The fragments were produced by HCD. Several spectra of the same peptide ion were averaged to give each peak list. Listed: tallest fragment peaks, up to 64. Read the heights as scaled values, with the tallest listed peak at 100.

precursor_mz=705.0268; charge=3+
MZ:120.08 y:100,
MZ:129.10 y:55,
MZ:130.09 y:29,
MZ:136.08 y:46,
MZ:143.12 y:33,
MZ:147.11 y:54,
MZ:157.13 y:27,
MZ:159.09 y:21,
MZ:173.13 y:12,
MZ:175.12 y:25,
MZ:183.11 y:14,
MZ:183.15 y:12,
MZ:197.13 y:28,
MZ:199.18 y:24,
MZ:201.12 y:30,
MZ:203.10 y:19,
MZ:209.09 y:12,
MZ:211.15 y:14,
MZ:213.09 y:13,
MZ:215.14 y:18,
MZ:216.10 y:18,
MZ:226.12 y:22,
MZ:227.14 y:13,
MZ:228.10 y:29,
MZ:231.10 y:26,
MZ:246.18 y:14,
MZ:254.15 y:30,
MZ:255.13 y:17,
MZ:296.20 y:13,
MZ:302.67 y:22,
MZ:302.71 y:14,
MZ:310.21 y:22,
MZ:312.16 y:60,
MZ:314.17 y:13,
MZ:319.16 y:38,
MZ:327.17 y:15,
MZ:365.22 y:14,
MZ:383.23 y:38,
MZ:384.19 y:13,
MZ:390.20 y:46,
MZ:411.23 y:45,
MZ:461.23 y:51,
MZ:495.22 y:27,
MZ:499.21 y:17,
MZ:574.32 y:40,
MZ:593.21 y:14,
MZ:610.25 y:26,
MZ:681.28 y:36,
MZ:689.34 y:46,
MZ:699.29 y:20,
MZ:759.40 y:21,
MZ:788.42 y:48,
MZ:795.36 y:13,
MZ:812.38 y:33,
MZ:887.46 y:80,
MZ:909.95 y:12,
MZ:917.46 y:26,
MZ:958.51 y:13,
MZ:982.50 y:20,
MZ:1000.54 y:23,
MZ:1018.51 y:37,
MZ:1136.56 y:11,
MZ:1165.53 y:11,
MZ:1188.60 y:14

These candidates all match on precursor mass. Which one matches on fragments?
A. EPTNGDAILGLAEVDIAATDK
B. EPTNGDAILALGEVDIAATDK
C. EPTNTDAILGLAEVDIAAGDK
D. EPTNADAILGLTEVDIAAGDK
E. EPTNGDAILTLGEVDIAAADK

Select D (EPTNADAILGLTEVDIAAGDK). Matched b and y ions by option: 2 for A, 4 for B, 8 for C, 13 for D and 2 for E.

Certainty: 99%
What each peak is: 129.10 y1-H2O, 130.09 y1-NH3, 147.11 y1, 209.09 b2-H2O, 319.16 y3, 384.19 internal PTNA, 390.20 y4, 461.23 y5, 495.22 b5-H2O, 499.21 internal PTNAD, 574.32 y6, 610.25 b6-H2O, 681.28 b7-H2O, 689.34 y7, 699.29 b7, 788.42 y8, 795.36 b8-NH3, 812.38 b8, 917.46 y9, 982.50 b10, 1018.51 y10, 1188.60 y12